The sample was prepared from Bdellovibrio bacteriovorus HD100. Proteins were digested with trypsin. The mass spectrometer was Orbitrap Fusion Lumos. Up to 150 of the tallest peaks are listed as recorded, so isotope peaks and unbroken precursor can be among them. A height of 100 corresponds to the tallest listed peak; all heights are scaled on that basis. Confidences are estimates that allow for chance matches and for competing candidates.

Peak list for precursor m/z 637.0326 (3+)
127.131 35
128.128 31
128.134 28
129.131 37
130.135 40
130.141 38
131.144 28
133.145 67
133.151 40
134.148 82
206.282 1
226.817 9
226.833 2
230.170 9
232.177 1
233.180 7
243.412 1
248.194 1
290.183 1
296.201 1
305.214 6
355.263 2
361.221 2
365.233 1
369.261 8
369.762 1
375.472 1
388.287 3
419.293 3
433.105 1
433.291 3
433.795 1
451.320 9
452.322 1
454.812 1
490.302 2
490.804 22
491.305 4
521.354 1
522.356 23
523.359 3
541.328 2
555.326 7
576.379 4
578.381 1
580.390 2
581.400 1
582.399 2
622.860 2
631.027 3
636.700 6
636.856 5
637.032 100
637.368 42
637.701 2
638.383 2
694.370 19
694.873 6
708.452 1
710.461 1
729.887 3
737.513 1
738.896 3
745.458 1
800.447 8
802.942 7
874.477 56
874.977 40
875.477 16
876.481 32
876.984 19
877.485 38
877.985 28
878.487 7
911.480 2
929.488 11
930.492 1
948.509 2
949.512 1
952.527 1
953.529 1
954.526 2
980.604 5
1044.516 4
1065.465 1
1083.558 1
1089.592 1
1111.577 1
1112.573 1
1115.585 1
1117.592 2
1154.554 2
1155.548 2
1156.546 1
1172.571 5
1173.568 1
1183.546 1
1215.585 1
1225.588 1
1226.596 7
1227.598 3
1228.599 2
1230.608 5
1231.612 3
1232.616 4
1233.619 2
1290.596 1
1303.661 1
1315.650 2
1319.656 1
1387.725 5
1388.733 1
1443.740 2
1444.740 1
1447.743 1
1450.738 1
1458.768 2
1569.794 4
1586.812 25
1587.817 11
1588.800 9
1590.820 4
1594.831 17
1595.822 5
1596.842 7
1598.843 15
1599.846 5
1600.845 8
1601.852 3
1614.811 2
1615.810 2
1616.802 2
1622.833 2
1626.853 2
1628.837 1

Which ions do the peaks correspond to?
y1 +K[TMTpro] 451.320, y2 +A 522.356, y4 +YD 800.447, y5 +E 929.488, y6 +D 1044.516, y7 +Q 1172.571, b1 +[TMTpro]-K[TMTpro] 737.513, b1^2+ 369.261, b2^2+ +Q 433.291, b3 +D 980.604, b3^2+ 490.804, b4^2+ +E 555.326, b6 +YD 1387.725, b6^2+ 694.370, b7 +A 1458.768, b7^2+ 729.887, y5-H2O 911.480, y7-H2O 1154.554, precursor-H2O^3+ 631.027, precursor^3+ 637.032, cleaved tag 305.214, reporter 127.131, reporter 128.128, reporter 128.134, reporter 129.131, reporter 130.135, reporter 130.141, reporter 131.144, reporter 133.145, reporter 133.151, reporter 134.148, b1^2+ isotope 369.762, b2^2+ isotope 433.795, y1 isotope 452.322, b3^2+ isotope 491.305, y2 isotope 523.359, precursor^3+ isotope 637.368, precursor^3+ 2nd isotope 637.701, b6^2+ isotope 694.873, y5 isotope 930.492, y7-H2O isotope 1155.548, y7-H2O 2nd isotope 1156.546, y7 isotope 1173.568, b6 isotope 1388.733

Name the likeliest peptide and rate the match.
[TMTpro]-K[TMTpro]QDEYDAK[TMTpro]
P(correct): 99%
Other contenders: -

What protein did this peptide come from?
Adventurous gliding motility protein U (AZI87_10550, A0A162H3Q8), residues 154 to 161; number of other genes with the same peptide: 2.

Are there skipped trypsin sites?
Total missed: 1 (after K1).

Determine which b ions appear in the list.
b1, b2, b3, b4, b6 and b7.